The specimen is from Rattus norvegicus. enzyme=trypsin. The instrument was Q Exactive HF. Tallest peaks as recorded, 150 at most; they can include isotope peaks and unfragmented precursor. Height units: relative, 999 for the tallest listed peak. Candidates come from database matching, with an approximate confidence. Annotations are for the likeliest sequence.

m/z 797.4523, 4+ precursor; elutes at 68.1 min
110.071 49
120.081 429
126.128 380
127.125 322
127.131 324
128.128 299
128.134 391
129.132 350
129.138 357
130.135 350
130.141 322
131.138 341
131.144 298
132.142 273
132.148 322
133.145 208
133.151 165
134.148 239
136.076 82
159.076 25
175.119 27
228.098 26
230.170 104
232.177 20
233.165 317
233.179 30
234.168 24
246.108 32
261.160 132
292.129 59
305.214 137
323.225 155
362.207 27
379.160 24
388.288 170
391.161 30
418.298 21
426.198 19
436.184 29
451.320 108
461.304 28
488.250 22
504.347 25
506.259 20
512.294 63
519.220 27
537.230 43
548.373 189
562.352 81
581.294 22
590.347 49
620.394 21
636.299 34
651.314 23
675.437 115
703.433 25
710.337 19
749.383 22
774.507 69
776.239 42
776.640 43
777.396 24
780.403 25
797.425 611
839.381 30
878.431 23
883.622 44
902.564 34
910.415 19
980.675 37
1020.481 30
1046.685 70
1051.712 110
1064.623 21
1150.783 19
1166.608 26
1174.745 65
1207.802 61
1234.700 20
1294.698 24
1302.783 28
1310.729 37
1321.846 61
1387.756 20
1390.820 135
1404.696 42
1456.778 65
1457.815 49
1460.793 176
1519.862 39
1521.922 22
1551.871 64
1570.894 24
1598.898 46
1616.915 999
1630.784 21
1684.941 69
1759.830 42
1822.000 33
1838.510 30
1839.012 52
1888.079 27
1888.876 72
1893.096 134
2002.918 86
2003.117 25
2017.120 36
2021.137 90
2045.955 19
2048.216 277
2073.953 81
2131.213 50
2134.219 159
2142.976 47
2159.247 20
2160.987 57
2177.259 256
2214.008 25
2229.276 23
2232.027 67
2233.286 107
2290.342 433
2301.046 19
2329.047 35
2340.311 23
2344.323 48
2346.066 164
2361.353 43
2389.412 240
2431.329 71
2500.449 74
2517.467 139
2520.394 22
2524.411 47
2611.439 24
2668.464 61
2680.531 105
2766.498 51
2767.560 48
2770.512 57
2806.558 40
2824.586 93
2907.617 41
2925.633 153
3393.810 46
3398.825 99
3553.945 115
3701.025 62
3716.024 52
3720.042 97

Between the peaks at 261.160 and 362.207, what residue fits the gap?
A gap of 101.047 fits threonine (T), residue mass 101.048.

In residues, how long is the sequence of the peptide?
19 residues in total.

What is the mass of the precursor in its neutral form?
Multiplying (m/z − 1.00728) by 4 gives a neutral mass of 3185.780 Da.

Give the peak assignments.
451.320 -> y1 | 883.622 -> y2 | 1046.685 -> y3 | 1174.745 -> y4 | 1390.820 -> y6 | 1519.862 -> y7 | 1616.915 -> y8 | 261.160 -> b2 | 362.207 -> b3 | 506.259 -> b5 | 1570.894 -> b11 | 1598.898 -> y8-H2O | 2500.449 -> y13-H2O | 488.250 -> b5-H2O | 651.314 -> b6-H2O | 233.165 -> a2 | 228.098 -> internal-TGS-H2O | 246.108 -> internal-TGS | 379.160 -> internal-SYQ | 436.184 -> internal-GSYQ | 675.437 -> internal-LEK[TMTpro] | 774.507 -> internal-VLEK[TMTpro] | 120.081 -> F immonium | 136.076 -> Y immonium | 305.214 -> cleaved tag | 126.128 -> tag reporter | 127.125 -> tag reporter | 127.131 -> tag reporter | 128.128 -> tag reporter | 128.134 -> tag reporter | 129.132 -> tag reporter | 129.138 -> tag reporter | 130.135 -> tag reporter | 130.141 -> tag reporter | 131.138 -> tag reporter | 131.144 -> tag reporter | 132.142 -> tag reporter | 132.148 -> tag reporter | 133.145 -> tag reporter | 133.151 -> tag reporter | 134.148 -> tag reporter | 234.168 -> a2 isotope

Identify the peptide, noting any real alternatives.
FLTGSYQVLEK[TMTpro]PESEQYK[TMTpro]K[TMTpro], 0.99

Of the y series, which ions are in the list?
y1, y2, y3, y4, y6, y7 and y8.

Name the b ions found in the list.
b2, b3, b5 and b11.

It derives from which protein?
Arf-GAP with GTPase, ANK repeat and PH domain-containing protein 2 (Agap2, Q8CGU4), residues 420 to 438.